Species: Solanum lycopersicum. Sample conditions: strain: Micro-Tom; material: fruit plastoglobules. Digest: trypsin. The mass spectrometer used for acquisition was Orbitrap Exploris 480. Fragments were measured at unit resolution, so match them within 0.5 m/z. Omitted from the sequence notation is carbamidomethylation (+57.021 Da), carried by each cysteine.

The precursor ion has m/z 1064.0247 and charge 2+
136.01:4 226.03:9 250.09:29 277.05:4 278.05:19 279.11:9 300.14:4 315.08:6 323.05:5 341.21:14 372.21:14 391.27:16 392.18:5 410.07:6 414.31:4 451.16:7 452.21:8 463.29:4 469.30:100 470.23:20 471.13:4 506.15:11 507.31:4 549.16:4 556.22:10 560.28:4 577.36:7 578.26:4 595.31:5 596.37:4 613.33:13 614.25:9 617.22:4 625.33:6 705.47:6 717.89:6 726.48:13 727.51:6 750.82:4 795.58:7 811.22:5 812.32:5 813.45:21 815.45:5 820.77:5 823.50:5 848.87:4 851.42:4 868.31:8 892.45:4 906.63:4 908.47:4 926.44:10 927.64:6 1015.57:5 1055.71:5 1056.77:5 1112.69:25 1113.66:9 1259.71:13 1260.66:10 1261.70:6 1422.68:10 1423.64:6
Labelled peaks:
372.21	y3
469.30	y4
556.22	y5
613.33	y6
726.48	y7
813.45	y8
926.44	y9
1112.69	y11
1259.71	y12
1422.68	y13
278.05	b2
391.27	b3
506.15	b4
577.36	b5
705.47	b6
868.31	b7
1015.57	b8
452.21	y4-17
595.31	y6-18
795.58	y8-18
908.47	y9-18
560.28	b5-17
851.42	b7-17
250.09	a2
549.16	a5
136.01	immonium Y
392.18	b3+i
470.23	y4+i
507.31	b4+i
727.51	y7+i
927.64	y9+i
1113.66	y11+i
1260.66	y12+i
1423.64	y13+i
Peptide: NYLDAQYFGEISIGSPPQK 99%
Mods: none
Molecular formula: C97H143N23O31
Explained intensity: 73%
Bond coverage: 14 of 18
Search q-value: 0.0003
Measured neutral mass: 2126.035 Da
Order not shown by the fragments: N1-Y2, G9-E10, P17-K19